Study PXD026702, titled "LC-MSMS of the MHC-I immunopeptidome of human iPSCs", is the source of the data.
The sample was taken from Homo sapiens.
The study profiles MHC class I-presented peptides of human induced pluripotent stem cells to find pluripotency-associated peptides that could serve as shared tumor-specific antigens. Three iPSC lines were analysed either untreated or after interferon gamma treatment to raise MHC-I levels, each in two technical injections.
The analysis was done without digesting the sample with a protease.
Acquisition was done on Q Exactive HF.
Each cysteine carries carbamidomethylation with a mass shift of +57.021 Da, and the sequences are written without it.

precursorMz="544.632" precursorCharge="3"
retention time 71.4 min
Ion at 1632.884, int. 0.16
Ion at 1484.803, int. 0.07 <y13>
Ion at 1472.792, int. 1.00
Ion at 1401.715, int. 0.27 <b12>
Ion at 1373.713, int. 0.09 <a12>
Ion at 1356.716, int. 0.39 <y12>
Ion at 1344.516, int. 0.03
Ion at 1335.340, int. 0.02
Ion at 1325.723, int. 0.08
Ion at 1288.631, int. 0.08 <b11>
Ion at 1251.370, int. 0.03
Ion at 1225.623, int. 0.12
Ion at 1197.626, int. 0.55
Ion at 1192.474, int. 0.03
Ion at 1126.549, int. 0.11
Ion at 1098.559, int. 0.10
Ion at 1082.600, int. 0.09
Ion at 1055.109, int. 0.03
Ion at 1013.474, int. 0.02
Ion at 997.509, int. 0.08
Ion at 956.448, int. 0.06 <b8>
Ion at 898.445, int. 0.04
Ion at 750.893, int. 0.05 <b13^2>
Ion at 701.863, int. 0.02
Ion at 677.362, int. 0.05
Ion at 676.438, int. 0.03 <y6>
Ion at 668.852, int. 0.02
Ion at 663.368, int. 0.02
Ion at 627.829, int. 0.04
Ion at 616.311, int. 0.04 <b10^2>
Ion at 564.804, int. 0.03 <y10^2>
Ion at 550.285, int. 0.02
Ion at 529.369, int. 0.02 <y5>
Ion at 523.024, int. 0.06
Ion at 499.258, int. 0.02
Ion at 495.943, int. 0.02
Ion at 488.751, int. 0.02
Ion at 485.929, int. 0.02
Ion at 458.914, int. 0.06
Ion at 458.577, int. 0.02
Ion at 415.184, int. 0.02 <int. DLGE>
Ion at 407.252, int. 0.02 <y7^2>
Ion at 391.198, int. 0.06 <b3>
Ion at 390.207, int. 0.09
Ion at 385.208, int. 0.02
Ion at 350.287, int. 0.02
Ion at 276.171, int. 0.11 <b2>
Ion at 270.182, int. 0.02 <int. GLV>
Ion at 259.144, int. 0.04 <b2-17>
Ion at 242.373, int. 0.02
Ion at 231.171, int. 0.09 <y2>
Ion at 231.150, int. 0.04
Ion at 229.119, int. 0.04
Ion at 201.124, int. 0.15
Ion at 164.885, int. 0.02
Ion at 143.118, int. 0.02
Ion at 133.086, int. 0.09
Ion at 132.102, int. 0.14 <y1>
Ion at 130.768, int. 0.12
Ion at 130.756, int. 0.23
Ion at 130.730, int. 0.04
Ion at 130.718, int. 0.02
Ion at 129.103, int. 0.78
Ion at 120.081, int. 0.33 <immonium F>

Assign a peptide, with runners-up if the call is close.
FKDLGEEHFKGLVL - 99%

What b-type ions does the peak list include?
b2, b3, b8, b10, b11, b12 and b13.

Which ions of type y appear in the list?
y1, y2, y5, y6, y7, y10, y12 and y13.

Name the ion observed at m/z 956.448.
Peak at m/z 956.448, assigned b8: the first 8 residues (FKDLGEEH), charge 1+.

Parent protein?
Albumin (ALB, P02769, Bos taurus), residues 35 to 48.